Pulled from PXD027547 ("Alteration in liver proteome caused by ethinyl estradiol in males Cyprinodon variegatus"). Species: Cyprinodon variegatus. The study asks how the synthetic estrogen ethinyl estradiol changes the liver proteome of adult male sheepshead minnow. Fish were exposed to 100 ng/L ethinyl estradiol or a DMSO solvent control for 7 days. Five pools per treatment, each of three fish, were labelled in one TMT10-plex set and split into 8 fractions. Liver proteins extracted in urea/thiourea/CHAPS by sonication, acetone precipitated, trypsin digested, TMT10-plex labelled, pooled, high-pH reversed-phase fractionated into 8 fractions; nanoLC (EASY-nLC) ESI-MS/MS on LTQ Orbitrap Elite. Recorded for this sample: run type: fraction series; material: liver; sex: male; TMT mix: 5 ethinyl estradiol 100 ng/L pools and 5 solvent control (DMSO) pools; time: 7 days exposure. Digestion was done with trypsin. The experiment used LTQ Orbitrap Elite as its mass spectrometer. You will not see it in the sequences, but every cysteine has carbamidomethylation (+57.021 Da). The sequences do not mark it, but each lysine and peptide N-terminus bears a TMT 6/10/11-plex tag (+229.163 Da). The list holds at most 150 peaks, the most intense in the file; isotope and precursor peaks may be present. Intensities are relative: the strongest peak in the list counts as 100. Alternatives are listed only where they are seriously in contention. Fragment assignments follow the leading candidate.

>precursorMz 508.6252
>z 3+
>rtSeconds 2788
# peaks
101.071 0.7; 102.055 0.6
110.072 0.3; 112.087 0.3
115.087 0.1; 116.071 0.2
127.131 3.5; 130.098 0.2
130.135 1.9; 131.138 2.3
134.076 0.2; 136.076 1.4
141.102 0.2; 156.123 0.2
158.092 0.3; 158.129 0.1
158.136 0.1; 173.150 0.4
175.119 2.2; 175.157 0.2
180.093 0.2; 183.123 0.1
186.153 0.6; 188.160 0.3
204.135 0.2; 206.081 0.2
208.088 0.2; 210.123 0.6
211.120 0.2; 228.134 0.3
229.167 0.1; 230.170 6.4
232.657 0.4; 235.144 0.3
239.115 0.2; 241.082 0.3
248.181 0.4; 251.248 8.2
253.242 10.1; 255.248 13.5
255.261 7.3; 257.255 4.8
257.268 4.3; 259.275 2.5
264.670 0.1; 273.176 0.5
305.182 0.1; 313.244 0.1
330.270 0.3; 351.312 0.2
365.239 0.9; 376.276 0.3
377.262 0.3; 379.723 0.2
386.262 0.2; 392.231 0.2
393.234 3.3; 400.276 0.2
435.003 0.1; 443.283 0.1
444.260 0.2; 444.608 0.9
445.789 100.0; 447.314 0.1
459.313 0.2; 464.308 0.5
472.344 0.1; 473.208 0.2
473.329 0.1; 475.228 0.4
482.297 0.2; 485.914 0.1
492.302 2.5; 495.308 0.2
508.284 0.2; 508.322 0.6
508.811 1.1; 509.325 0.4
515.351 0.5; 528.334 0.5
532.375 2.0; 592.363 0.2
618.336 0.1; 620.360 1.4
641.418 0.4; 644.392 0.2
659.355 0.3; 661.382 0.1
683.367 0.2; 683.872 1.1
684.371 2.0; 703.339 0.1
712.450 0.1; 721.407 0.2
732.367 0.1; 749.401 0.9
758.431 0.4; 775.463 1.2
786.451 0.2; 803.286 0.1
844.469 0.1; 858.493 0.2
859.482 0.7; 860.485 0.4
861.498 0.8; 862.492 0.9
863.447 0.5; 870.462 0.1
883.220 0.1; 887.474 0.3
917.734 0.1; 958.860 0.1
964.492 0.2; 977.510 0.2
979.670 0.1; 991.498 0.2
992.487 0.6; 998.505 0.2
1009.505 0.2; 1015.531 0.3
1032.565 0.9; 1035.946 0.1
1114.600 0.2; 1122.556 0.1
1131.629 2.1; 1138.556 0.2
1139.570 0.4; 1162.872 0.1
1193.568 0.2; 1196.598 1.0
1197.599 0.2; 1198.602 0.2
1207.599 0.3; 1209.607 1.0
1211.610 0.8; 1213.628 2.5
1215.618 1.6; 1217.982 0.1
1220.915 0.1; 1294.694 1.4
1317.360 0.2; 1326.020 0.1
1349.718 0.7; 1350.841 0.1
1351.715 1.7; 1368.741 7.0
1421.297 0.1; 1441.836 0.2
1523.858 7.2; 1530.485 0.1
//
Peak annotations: 101.071 = imm Q | 102.055 = imm E | 112.087 = imm R-NH3 | 127.131 = reporter ion | 130.135 = reporter ion | 131.138 = reporter ion | 136.076 = imm Y | 158.092 = y1-NH3 | 175.119 = y1 | 230.170 = tag ion | 365.239 = a1 | 379.723 = y4-NH3^2 | 393.234 = b1 | 464.308 = a2 | 492.302 = b2 | 515.351 = y2-NH3 | 532.375 = y2 | 592.363 = a3 | 620.360 = b3 | 644.392 = y3-NH3 | 721.407 = a4 | 749.401 = b4 | 758.431 = y4-NH3 | 775.463 = y4 | 863.447 = b5 | 887.474 = y5-NH3 | 964.492 = a6 | 992.487 = b6 | 1015.531 = y6-NH3 | 1032.565 = y6 | 1114.600 = y7-NH3 | 1131.629 = y7 | 1523.858 = parent
Shortlist: {"YVQENEKR": "fairly high"}
Calculated monoisotopic mass: 1522.8509 Da | Mass error: +1.9 ppm | Explained intensity: 19% | Precursor neutral mass: 1522.854 Da | Order not shown by the fragments: none